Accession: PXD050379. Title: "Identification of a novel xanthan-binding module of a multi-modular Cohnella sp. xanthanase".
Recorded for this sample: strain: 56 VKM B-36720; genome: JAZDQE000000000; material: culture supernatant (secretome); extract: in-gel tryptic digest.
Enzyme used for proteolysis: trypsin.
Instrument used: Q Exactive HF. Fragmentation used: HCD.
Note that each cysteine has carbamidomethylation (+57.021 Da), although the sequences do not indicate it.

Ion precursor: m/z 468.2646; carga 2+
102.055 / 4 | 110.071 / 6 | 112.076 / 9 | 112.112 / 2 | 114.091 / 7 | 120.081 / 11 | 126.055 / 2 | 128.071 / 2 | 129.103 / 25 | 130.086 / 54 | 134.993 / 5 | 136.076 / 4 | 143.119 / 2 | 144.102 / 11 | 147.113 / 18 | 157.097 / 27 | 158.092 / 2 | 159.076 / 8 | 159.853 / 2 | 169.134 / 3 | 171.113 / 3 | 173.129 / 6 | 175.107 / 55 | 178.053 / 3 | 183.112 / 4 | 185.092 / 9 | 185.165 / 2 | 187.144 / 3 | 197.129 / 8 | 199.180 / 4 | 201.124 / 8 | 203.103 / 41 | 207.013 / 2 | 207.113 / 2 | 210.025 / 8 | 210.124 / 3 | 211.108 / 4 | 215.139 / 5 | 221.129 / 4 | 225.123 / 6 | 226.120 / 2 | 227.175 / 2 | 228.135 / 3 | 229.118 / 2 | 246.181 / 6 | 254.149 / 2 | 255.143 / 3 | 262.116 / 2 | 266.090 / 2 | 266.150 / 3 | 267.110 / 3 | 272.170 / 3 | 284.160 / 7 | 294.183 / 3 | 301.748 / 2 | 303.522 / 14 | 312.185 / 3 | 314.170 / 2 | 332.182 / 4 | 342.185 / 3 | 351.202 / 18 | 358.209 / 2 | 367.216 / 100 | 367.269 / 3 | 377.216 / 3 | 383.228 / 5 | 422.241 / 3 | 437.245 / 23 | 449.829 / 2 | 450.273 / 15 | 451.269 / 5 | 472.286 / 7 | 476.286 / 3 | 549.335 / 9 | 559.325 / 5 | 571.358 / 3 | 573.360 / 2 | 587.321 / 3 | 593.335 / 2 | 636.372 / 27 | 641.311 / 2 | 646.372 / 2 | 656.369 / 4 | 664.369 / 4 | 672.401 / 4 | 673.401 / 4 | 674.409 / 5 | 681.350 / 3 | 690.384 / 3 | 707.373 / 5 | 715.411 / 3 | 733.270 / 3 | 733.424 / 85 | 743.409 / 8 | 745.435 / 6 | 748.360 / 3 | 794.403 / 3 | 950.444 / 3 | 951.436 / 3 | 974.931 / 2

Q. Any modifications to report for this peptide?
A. The answer is no.

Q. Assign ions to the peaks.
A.
147.113 → y1 +K
294.183 → y2 +F
351.202 → y3 +G
450.273 → y4 +V
549.335 → y5 +V
636.372 → y6 +S
733.424 → y7 +P
367.216 → y7^2+
203.103 → b2 +TT
129.103 → y1-H2O
130.086 → y1-NH3
715.411 → y7-H2O
358.209 → y7-H2O^2+
185.092 → b2-H2O
175.107 → a2
157.097 → internal-VG
266.150 → internal-PSV-H2O
284.160 → internal-PSV
383.228 → internal-PSVV
587.321 → internal-PSVVGF
120.081 → imm F

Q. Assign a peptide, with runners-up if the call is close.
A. TTPSVVGFK
Probability: 99%

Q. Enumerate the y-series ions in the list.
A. y1, y2, y3, y4, y5, y6 and y7.

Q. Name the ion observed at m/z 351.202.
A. At m/z 351.202 the ion is y3, which denotes the last 3 residues (GFK), charge 1+.

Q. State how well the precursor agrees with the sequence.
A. m/z calculated: 468.2635. Resulting error: +2.4 ppm.